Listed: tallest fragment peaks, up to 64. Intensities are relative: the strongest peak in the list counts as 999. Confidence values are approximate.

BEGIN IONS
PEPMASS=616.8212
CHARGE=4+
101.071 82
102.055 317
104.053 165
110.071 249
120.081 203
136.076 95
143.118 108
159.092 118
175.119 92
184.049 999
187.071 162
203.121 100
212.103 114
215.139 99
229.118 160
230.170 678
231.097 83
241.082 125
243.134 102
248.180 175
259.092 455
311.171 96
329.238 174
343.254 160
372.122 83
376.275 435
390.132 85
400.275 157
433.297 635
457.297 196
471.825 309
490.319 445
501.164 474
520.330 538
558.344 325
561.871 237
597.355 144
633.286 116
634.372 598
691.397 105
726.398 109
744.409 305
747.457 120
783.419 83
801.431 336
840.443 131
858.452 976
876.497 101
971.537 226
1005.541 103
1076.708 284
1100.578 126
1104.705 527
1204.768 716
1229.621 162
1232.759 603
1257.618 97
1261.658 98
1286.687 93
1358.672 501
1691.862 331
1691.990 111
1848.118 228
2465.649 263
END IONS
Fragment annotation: y1 +K(tmt) (376.275) | y2 +G (433.297) | y3 +S (520.330) | y4 +N (634.372) | y5 +L (747.457) | y6 +E (876.497) | y7 +E (1005.541) | b1 +(tmt)-V (329.238) | b2 +A (400.275) | b3 +G (457.297) | b4 +T (558.344) | b6 +GE (744.409) | b7 +G (801.431) | b8 +G (858.452) | b9 +L (971.537) | b10 +E (1100.578) | b11 +E (1229.621) | b5-18 (597.355) | b6-18 (726.398) | b7-18 (783.419) | b8-18 (840.443) | internal-EEM-18 (372.122) | internal-EEM (390.132) | imm(E) (102.055) | imm(M) (104.053) | whole tag (230.170)
Suggested sequence: (tmt)-VAGTGEGGLEEMVEELNSGK(tmt)
Estimated confidence: 0.99
Modifications: a TMT 6/10/11-plex tag on the N-terminus and a TMT 6/10/11-plex tag on K20; Formula: C98[13C]8H176N24[15N]2O38S; Calculated mass: 2463.2569 Da; Bond coverage: 17 of 19; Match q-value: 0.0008; From protein: Drebrin-like protein (DBNL, Q9UJU6); Protein positions: 42-61; Taxon: Homo sapiens; Neutral mass: 2463.256 Da; Stretches of unproven order: G5-E6, M12-V13

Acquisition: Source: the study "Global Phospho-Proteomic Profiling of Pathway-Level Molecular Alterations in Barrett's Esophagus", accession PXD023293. In terms of species, the sample is from Homo sapiens. Sample conditions: material: esophageal biopsy; multiplexed: Barrett's esophagus, paired adjacent normal and non-Barrett's control biopsies. Digestion enzyme: trypsin. Mass spectrometer: Q Exactive HF-X. The software merged each recognised isotope cluster into one peak at charge 1.